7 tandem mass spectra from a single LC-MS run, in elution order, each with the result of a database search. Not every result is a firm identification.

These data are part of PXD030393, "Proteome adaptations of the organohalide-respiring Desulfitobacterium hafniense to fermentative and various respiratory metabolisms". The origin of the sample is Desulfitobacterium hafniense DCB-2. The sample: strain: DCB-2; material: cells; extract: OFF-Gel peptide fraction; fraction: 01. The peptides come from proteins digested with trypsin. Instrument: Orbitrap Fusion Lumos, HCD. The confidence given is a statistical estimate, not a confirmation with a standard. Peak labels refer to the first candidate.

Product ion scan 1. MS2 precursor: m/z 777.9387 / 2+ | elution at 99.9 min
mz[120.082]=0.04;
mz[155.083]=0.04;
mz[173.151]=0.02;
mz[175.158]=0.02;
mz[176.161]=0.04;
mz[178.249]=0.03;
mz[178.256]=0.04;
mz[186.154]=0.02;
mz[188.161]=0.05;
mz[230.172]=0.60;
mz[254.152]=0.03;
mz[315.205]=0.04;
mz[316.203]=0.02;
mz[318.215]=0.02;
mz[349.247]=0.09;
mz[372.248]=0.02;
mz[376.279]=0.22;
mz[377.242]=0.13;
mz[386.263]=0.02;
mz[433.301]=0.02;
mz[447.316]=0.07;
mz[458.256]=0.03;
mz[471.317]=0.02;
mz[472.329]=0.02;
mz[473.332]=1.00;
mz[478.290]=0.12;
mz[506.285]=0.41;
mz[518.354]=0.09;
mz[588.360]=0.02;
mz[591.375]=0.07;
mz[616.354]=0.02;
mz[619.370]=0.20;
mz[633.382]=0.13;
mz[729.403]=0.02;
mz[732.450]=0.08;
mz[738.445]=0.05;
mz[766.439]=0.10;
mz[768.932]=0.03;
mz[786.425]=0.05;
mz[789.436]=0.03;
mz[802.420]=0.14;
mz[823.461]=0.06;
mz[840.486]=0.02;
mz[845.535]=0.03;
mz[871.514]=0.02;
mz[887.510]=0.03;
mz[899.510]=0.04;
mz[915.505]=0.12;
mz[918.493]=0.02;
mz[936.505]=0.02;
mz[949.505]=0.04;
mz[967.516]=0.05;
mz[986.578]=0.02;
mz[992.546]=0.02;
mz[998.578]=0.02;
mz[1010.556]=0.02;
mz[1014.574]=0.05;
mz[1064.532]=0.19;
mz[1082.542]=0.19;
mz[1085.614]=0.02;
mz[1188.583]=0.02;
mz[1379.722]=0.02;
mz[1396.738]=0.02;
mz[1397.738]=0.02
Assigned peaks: -
Plausible peptides: no peptide assigned

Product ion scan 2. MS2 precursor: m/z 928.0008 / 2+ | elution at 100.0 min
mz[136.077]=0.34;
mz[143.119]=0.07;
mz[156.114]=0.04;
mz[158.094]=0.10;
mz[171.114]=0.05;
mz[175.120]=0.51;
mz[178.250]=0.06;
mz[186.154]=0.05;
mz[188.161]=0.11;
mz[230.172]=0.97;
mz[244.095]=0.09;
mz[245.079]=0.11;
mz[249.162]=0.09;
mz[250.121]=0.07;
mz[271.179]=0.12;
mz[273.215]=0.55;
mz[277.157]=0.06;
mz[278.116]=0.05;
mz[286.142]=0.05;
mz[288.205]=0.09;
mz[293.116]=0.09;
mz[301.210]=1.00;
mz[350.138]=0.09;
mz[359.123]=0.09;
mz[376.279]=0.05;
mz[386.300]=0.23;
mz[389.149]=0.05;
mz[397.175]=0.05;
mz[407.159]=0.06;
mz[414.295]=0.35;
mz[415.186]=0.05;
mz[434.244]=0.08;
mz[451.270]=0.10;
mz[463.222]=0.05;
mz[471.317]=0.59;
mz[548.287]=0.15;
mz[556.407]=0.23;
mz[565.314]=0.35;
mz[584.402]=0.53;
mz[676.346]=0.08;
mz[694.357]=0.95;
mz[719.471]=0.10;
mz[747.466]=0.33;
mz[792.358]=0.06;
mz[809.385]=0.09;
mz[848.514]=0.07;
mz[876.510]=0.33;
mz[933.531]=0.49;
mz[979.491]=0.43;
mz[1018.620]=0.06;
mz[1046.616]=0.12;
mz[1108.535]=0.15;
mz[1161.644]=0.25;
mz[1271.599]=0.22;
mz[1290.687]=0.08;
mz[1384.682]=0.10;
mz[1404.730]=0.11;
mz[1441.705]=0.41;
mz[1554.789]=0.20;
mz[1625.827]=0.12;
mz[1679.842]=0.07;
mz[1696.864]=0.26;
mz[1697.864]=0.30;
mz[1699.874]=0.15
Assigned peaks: {"Imm-Y": 136.08, "int IG-CO": 143.12, "y1-NH3": 158.09, "int IG": 171.11, "y1": 175.12, "cleaved tag": 230.17, "int EN": 244.10, "int DE": 245.08, "int LY-CO": 249.16, "int NY-CO": 250.12, "y2-NH3": 271.18, "a1": 273.22, "int LY": 277.16, "int NY": 278.12, "int GID": 286.14, "y2": 288.21, "int YE": 293.12, "b1": 301.21, "int YEG": 350.14, "int DEN": 359.12, "a2": 386.30, "int ENY-H2O": 389.15, "int ENY": 407.16, "b2": 414.30, "int EGID": 415.19, "y3-NH3": 434.24, "y3": 451.27, "int GLYE": 463.22, "b3": 471.32, "y4-NH3": 548.29, "a4": 556.41, "y4": 565.31, "b4": 584.40, "y5-H2O": 676.35, "y5": 694.36, "a5": 719.47, "b5": 747.47, "y6-NH3": 792.36, "y6": 809.39, "a6": 848.51, "b6": 876.51, "b7": 933.53, "y8": 979.49, "a8": 1018.62, "b8": 1046.62, "y9": 1108.54, "b9": 1161.64, "y10": 1271.60, "b10": 1290.69, "y11": 1384.68, "b11": 1404.73, "y12": 1441.71, "y13": 1554.79}
Plausible peptides:
#1 [TMT6plex]-AIGLYEGIDENYLR 0.99

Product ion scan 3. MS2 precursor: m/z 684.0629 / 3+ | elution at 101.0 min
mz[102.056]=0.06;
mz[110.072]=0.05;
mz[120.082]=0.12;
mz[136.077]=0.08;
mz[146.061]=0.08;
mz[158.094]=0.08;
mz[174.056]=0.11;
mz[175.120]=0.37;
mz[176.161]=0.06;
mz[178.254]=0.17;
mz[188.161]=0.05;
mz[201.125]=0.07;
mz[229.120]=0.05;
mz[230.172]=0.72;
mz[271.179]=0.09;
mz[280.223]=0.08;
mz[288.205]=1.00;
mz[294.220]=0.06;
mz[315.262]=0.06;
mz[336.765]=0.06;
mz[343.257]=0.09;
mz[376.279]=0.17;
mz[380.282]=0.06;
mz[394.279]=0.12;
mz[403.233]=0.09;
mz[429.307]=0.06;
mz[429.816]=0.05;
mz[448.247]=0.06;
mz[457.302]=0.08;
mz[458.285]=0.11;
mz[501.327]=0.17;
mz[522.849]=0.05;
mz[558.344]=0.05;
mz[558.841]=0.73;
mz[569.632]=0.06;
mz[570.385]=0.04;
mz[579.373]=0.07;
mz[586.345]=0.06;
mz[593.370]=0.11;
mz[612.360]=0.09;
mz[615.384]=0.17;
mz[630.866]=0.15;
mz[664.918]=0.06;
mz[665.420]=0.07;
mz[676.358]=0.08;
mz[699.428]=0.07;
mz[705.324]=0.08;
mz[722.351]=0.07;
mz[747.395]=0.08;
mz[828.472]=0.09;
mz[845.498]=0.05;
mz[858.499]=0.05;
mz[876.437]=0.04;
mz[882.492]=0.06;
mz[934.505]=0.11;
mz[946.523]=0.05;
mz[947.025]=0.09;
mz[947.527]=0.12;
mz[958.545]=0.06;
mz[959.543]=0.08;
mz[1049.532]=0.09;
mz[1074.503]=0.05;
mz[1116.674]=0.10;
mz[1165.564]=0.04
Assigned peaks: {"Imm-E": 102.06, "y1-NH3": 158.09, "y1": 175.12, "int LS": 201.13, "int DL": 229.12, "cleaved tag": 230.17, "y2-NH3": 271.18, "y2": 288.21, "b1++": 294.22, "b3++": 394.28, "y3": 403.23, "b5++": 501.33, "b6++": 558.84, "b7++": 615.38, "b8++": 664.92, "b8++ isotope": 665.42, "y5-NH3": 705.32, "y5": 722.35, "y7": 934.51, "y8": 1049.53, "b6": 1116.67}
Plausible peptides:
#1 [TMT6plex]-K[TMT6plex]LSVDDLVW[Trp->Kynurenin]EDIR 0.90

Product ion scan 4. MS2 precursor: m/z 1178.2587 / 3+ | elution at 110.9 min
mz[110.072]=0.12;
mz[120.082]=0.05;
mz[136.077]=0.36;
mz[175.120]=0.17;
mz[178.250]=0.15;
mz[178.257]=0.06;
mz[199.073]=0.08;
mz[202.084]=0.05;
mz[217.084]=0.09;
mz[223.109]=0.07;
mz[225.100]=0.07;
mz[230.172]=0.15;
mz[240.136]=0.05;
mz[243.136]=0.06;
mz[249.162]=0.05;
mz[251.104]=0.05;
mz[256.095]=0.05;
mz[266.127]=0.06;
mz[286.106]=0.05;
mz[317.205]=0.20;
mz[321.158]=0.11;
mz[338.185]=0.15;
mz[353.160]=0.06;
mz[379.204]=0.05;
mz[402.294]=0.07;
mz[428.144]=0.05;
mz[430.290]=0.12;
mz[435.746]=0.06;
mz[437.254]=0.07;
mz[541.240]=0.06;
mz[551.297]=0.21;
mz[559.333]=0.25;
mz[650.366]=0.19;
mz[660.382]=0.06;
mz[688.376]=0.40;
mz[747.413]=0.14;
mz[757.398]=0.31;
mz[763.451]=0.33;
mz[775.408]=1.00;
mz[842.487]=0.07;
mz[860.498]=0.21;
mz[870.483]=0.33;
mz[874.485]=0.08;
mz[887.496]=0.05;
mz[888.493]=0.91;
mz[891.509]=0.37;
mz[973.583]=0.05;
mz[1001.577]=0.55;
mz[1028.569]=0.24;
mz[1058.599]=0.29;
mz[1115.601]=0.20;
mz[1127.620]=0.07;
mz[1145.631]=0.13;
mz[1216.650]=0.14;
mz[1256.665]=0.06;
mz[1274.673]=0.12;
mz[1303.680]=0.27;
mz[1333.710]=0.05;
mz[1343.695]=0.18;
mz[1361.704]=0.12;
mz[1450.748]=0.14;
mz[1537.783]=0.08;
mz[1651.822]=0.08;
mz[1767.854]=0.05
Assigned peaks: {"Imm-H": 110.07, "Imm-F": 120.08, "Imm-Y": 136.08, "y1": 175.12, "int ES-H2O": 199.07, "int NS": 202.08, "int ES": 217.08, "int SY-CO": 223.11, "int SH": 225.10, "cleaved tag": 230.17, "int IE": 243.14, "int SY": 251.10, "int HQ": 266.13, "b1": 317.21, "y2-NH3": 321.16, "y2": 338.19, "int SHQ": 353.16, "a2": 402.29, "b2": 430.29, "y3": 437.25, "y4": 551.30, "b3": 559.33, "y5": 650.37, "a4": 660.38, "b4": 688.38, "a5": 747.41, "b5-H2O": 757.40, "y6": 763.45, "b5": 775.41, "a6": 860.50, "b6-H2O": 870.48, "y7-NH3": 874.49, "b6": 888.49, "y7": 891.51, "a7": 973.58, "b7": 1001.58, "y8": 1028.57, "b8": 1058.60, "y9": 1115.60, "b9-H2O": 1127.62, "b9": 1145.63, "y10": 1216.65, "b10-H2O": 1256.67, "b10": 1274.67, "y11": 1303.68, "a11": 1333.71, "b11-H2O": 1343.70, "b11": 1361.70, "y12": 1450.75, "y13": 1537.78, "y14": 1651.82}
Plausible peptides:
#1 [TMT6plex]-SIEESILGSESYLEDNSFSTSHQLVNVYR 0.99

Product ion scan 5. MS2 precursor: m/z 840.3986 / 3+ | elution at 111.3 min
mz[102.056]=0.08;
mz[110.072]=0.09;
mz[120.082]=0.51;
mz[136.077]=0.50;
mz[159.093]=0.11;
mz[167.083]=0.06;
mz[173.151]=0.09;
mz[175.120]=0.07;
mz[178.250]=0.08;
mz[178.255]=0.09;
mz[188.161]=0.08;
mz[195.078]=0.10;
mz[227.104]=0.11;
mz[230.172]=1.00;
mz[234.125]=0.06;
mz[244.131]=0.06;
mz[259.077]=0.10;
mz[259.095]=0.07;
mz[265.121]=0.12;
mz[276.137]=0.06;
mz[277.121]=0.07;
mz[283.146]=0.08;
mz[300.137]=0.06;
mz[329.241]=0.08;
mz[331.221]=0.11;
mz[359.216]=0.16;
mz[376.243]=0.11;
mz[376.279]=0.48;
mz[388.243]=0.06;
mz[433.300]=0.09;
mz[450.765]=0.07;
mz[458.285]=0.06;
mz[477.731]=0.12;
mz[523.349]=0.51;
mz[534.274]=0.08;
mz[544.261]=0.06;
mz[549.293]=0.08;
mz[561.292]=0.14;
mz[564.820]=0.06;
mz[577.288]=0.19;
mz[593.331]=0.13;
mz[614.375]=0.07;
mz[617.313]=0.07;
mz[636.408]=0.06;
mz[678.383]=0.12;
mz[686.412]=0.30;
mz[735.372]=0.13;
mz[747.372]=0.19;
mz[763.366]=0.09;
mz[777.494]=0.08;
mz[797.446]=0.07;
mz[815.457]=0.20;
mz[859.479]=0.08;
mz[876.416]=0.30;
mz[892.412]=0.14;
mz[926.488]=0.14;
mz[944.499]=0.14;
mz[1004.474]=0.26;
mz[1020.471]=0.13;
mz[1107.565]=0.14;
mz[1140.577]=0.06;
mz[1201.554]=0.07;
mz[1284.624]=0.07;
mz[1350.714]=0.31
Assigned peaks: {"Imm-E": 102.06, "Imm-F": 120.08, "Imm-Y": 136.08, "Imm-W": 159.09, "cleaved tag": 230.17, "int EE": 259.10, "a1": 331.22, "b1": 359.22, "y1": 376.28, "y2": 523.35, "b2": 561.29, "y3": 686.41, "b3": 747.37, "y4-H2O": 797.45, "y4": 815.46, "b4": 876.42, "y5-H2O": 926.49, "y5": 944.50, "b5": 1004.47, "y6": 1107.57, "b7-CH4SO": 1201.55}
Plausible peptides:
#1 [TMT6plex]-EW[Oxidation]WEQM[Oxidation]NFYEEYFK[TMT6plex] 0.70
#2 [TMT6plex]-EW[Oxidation]W[Oxidation]EQMNFYEEYFK[TMT6plex] 0.05
#3 anything else 0.25

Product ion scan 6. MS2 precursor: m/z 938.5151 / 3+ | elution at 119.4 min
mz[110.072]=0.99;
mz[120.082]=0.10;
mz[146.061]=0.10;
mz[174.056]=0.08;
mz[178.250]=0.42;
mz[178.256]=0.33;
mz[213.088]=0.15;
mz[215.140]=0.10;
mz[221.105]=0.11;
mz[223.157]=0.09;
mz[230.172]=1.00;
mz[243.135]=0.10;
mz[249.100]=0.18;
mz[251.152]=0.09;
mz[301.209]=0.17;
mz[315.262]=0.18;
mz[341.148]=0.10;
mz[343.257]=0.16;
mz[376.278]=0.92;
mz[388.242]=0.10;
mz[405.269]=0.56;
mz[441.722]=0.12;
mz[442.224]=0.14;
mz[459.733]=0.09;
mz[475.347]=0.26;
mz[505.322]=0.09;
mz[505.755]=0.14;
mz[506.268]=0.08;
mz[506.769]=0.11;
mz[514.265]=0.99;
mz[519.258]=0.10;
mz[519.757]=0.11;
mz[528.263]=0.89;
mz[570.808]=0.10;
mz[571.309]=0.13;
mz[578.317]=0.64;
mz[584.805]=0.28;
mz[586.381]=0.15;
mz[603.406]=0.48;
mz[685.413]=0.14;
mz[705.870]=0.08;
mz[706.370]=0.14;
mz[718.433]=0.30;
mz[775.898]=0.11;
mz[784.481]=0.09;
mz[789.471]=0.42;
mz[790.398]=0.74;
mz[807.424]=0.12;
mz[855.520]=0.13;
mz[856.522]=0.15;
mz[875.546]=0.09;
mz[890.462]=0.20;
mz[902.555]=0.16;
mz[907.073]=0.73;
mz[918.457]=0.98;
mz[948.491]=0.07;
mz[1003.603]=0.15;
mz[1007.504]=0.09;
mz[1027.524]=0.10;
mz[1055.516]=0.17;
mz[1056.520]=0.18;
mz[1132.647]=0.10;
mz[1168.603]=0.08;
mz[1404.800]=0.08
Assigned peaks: {"Imm-H": 110.07, "int PD": 213.09, "int TL": 215.14, "int HI-CO": 223.16, "cleaved tag": 230.17, "int LE": 243.14, "int HI": 251.15, "b1": 301.21, "int PDQ": 341.15, "y1": 376.28, "b2": 388.24, "y2": 475.35, "b7-H2O++": 519.26, "b7-H2O++ isotope": 519.76, "b7++": 528.26, "b3": 578.32, "b8++": 584.81, "y3-NH3": 586.38, "y3": 603.41, "b10++": 705.87, "y4": 718.43, "b12-H2O++": 775.90, "y5": 789.47, "b5": 790.40, "a6": 890.46, "y6": 902.56, "b6": 918.46, "y7": 1003.60, "a7": 1027.52, "b7": 1055.52, "b7 isotope": 1056.52, "y8": 1132.65, "b8": 1168.60}
Plausible peptides:
#1 [TMT6plex]-ASW[Trp->Kynurenin]PDQHILEGTLETIADQVK[TMT6plex] 0.90

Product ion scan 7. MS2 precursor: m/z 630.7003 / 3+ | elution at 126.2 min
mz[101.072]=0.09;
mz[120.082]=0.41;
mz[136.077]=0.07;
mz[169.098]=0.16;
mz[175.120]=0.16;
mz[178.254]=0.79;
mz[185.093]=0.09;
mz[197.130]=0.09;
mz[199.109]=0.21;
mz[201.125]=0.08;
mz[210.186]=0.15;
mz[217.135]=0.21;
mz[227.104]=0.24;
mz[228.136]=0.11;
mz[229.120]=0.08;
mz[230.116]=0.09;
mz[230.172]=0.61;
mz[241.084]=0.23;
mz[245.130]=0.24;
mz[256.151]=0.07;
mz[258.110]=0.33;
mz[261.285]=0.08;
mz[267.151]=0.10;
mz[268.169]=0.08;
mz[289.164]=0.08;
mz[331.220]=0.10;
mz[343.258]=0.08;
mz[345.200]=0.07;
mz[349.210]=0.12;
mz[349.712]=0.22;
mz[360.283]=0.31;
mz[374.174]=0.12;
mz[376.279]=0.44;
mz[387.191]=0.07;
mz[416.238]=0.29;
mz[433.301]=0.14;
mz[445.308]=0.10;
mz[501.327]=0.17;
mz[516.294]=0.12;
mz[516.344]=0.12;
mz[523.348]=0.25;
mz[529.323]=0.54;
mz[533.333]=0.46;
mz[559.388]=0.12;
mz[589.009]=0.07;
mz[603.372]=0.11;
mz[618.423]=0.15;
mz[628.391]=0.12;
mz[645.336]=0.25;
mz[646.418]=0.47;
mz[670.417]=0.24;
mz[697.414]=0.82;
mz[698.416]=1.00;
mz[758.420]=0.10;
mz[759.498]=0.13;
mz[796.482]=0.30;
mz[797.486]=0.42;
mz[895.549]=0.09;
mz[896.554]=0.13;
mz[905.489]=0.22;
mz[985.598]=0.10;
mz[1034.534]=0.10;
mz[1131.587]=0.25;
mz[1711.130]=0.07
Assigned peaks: {"Imm-Q": 101.07, "Imm-F": 120.08, "y1": 175.12, "cleaved tag": 230.17, "y2": 289.16, "b1": 343.26, "int PEF": 374.17, "y4": 516.29, "b2": 533.33, "a3": 618.42, "y5": 645.34, "b3": 646.42, "y6": 758.42, "b4": 759.50, "y7": 905.49, "b6": 985.60, "y8": 1034.53, "y9": 1131.59}
Plausible peptides:
#1 [TMT6plex]-IW[Trp->Kynurenin]ILPEFIEQVNR 0.90